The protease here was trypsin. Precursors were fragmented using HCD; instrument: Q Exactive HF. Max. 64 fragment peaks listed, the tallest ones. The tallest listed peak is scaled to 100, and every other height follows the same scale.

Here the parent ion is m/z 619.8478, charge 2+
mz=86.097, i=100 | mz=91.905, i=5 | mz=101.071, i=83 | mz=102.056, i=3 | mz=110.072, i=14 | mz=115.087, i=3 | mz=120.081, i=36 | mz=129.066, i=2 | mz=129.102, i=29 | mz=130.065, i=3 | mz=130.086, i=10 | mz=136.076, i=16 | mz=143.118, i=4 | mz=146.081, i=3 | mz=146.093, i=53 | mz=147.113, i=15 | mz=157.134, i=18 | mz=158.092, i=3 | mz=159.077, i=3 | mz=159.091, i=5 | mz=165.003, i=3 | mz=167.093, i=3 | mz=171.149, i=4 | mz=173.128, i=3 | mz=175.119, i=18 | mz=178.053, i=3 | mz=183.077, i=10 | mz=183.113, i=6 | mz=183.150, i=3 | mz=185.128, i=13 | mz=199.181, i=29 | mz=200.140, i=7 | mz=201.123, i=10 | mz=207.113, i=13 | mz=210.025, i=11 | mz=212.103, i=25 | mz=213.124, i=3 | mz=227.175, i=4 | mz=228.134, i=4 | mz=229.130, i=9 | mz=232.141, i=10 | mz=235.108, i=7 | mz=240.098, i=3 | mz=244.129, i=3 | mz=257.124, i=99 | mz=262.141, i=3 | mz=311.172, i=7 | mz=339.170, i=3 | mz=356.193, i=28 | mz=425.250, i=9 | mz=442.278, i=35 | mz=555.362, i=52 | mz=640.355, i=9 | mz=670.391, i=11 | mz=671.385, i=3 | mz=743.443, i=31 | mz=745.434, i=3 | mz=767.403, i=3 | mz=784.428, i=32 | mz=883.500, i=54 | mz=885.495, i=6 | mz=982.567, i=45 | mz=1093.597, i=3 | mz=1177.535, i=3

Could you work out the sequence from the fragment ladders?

Precursor (2+) at m/z 619.8478: neutral mass 1237.681 Da.

y-ion series, C-terminus onward, starting at 19.018 (water plus a proton):
y1 175.119: +156.101 = R
y2 232.141: +57.022 = G
y4 442.278: +210.137 = a gap, perhaps L/I + P
y5 555.362: +113.084 = L/I
y6 670.391: +115.029 = D
y7 784.428: +114.037 = N
y8 883.500: +99.072 = V
y9 982.567: +99.067 = V
From the last y ion to the whole peptide (MH+): 256.12 = a gap consistent with Q + Q

b series, read from the N-terminus, beginning at a proton (1.007):
b1 129.066: +128.059 = A with the terminal +57.02
b2 257.124: +128.058 = Q
b3 356.193: +99.069 = V

These singly charged ions give only part of the sequence: (cam)-AQVVNDL(210.137 Da)GR. Each L may be isoleucine.

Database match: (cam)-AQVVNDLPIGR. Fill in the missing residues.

210.137 = PI (calculated 210.137)
The peptide's calculated mass is 1237.678 Da.

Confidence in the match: highly likely
Interpreted peaks:
| m/z | ion |
|---|---|
| 175.119 | y1 |
| 232.141 | y2 |
| 442.278 | y4 |
| 555.362 | y5 |
| 670.391 | y6 |
| 784.428 | y7 |
| 883.500 | y8 |
| 982.567 | y9 |
| 129.066 | b1 |
| 257.124 | b2 |
| 356.193 | b3 |
| 158.092 | y1-NH3 |
| 425.250 | y4-NH3 |
| 767.403 | y7-NH3 |
| 1093.597 | y10-NH3 |
| 240.098 | b2-NH3 |
| 339.170 | b3-NH3 |
| 101.071 | a1 |
| 229.130 | a2 |
| 200.140 | internal QV-CO |
| 228.134 | internal QV |
| 86.097 | L/I immonium |